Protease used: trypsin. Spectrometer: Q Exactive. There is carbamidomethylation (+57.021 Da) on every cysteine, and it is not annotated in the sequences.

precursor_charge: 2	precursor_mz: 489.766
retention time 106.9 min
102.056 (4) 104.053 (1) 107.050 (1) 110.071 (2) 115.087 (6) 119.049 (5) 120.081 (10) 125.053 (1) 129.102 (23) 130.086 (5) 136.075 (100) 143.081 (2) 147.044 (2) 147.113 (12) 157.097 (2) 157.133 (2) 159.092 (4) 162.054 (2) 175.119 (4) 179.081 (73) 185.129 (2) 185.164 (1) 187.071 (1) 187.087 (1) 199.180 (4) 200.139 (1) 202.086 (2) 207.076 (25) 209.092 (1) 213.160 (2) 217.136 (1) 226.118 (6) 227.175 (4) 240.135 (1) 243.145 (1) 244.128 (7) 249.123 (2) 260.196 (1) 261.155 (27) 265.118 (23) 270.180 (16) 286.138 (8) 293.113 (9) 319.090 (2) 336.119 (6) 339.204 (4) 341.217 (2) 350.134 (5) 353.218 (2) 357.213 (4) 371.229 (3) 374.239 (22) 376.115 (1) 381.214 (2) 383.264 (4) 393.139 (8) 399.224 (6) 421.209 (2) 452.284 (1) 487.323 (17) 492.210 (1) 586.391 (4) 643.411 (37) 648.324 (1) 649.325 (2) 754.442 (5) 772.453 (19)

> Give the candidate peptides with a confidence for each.
- (+43.01)-YEGVILNK: fairly confident

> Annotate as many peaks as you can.
147.113 is y1; 261.155 is y2; 374.239 is y3; 487.323 is y4; 586.391 is y5; 643.411 is y6; 772.453 is y7; 207.076 is b1; 336.119 is b2; 393.139 is b3; 492.210 is b4; 129.102 is y1-H2O; 130.086 is y1-NH3; 243.145 is y2-H2O; 244.128 is y2-NH3; 357.213 is y3-NH3; 754.442 is y7-H2O; 179.081 is a1; 157.097 is int(GV); 185.164 is int(VI-CO); 187.071 is int(EG); 199.180 is int(IL-CO); 213.160 is int(VI); 227.175 is int(IL); 270.180 is int(GVI); 286.138 is int(EGV); 341.217 is int(ILN); 383.264 is int(GVIL); 399.224 is int(EGVI); 102.056 is Imm-E; 136.075 is Imm-Y

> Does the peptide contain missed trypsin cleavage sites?
Count: 0.